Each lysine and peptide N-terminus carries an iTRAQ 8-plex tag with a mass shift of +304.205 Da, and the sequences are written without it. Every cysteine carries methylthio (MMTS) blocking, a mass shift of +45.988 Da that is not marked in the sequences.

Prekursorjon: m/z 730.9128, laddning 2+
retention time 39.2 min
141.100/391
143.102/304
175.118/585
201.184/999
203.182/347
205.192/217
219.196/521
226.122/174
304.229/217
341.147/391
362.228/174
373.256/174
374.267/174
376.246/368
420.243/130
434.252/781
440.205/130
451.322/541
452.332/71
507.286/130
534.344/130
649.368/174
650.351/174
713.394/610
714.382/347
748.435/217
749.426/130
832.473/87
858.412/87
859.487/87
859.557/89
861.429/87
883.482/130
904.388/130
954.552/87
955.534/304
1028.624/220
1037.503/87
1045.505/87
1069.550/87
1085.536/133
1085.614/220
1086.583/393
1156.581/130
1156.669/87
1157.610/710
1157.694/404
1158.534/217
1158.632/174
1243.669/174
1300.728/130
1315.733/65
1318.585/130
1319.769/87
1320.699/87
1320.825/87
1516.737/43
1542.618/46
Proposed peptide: AMAAVPQDVVR 99%
Formula: C56[13C]7H109N18[15N]O18S
Monoisotopic mass: 1459.8124 Da
Precursor error: -0.9 ppm
Explained intensity: 24%
Bond coverage: 7 of 10
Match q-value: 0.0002
Species: Homo sapiens
Observed mass: 1459.811 Da
Ion assignments: y1 (175.118), y3 (373.256), y6 (713.394), y8 (883.482), y9 (954.552), b1 (376.246), b2 (507.286), b4 (649.368), b5 (748.435), b7-H2O (955.534), internal PQD (341.147)

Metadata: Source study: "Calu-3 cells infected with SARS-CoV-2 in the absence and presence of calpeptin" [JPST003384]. The sample was taken from Homo sapiens. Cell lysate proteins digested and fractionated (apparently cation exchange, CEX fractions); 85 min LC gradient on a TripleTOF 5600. Conditions of this sample: strain: Calu-3; material: cells. The proteins underwent trypsin digestion. MS/MS acquired on TripleTOF 5600.